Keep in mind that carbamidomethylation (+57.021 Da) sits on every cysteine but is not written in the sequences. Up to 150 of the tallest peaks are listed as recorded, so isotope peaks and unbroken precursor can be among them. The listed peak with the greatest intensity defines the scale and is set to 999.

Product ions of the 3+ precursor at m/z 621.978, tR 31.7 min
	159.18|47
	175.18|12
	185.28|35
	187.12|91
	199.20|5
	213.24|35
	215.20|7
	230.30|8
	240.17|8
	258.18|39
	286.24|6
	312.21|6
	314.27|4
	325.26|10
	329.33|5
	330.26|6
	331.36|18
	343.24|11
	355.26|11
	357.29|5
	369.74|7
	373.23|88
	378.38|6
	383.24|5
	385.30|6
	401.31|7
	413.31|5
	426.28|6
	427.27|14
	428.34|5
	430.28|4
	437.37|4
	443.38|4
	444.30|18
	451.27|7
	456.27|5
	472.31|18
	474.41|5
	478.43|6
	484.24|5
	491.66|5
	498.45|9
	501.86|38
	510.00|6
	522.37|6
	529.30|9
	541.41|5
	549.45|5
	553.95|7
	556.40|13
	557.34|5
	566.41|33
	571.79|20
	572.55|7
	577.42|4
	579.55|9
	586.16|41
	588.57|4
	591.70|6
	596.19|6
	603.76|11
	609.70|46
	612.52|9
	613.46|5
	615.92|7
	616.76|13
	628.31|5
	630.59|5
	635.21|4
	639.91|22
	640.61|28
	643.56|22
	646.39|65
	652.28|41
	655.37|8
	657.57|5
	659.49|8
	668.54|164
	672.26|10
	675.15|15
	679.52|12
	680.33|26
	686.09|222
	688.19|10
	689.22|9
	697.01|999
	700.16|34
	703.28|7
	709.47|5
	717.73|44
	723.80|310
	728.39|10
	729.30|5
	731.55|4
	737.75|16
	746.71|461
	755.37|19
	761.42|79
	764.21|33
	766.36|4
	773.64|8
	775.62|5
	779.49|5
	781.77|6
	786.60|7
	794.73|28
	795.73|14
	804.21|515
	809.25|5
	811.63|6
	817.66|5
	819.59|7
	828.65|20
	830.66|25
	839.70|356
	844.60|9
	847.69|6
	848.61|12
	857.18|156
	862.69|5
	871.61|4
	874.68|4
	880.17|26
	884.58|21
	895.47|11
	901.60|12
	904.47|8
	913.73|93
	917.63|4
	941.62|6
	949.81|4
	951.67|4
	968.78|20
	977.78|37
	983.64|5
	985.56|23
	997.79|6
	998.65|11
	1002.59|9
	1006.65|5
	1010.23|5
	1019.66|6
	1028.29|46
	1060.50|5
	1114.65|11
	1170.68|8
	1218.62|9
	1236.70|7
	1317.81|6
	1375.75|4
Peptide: DAADVGGFETGATVLERR
How sure: 0.99
Modifications: none
Elemental formula: C78H126N24O29
Monoisotopic mass: 1862.9123 Da
Observed mass: 1862.912 Da
Peak identities:
- 159.18: a2
- 187.12: b2
- 258.18: b3
- 373.23: b4
- 566.41: y10^2
- 586.16: b7
- 639.91: y11^2
- 646.39: b14^2
- 668.54: y12^2
- 697.01: y13^2
- 746.71: y14^2
- 804.21: y15^2
- 830.66: y16-H2O^2
- 839.70: y16^2
- 884.58: y8-NH3
- 985.56: y9-NH3

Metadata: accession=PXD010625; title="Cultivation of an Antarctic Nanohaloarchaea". Experimental condition: run type: fraction series; organism: Candidatus Nanohaloarchaeum antarcticus with Halorubrum lacusprofundi (enrichment co-culture); material: cells (whole cell protein extract); extract: SDS-PAGE gel slice, in-gel trypsin digest; fraction: gel slice below 52 kDa. Protease: trypsin. Mass spectrometer used: Orbitrap Fusion Lumos. Fragment tolerance: 0.5 m/z.